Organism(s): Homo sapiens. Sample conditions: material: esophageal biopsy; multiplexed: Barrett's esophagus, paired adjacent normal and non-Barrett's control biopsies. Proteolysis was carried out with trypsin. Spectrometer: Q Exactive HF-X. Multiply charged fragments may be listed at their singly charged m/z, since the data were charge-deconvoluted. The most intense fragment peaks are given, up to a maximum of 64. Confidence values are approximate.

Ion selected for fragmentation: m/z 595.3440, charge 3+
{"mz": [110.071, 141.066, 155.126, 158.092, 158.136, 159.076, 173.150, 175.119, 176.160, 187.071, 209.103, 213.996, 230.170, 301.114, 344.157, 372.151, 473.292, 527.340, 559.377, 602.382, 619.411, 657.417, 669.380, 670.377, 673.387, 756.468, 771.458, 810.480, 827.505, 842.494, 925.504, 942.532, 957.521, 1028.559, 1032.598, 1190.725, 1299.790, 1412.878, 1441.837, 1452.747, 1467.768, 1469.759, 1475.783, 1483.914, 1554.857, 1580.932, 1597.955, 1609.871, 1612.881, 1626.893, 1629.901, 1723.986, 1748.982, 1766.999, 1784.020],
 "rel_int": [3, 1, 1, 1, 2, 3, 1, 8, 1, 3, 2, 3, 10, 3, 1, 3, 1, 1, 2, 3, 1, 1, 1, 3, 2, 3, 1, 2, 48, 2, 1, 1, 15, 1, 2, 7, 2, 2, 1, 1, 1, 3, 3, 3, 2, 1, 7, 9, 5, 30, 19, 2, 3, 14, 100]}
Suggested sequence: GENALK[TMT6plex]DAHSK[TMT6plex]R
Conf.: 99%
Modified residues: a TMT 6/10/11-plex tag on K6 and a TMT 6/10/11-plex tag on K11
Intensity explained: 65%
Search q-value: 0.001
Observed mass: 1783.010 Da
Order not shown by the fragments: G1-E2, S10-K11
Annotated peaks:
  110.071 imm H
  158.092 y(1)-NH3
  159.076 a(2)
  175.119 y(1)
  187.071 b(2)
  230.170 whole tag
  301.114 b(3)
  344.157 a(4)
  372.151 b(4)
  602.382 y(3)-NH3
  619.411 y(3)
  657.417 ALK[TMT6plex]D internal
  756.468 y(4)
  810.480 y(5)-NH3
  827.505 y(5)
  842.494 b(6)
  925.504 y(6)-NH3
  942.532 y(6)
  957.521 b(7)
  1028.559 b(8)
  1299.790 y(7)
  1412.878 y(8)
  1483.914 y(9)
  1580.932 y(10)-NH3
  1597.955 y(10)
  1784.020 precursor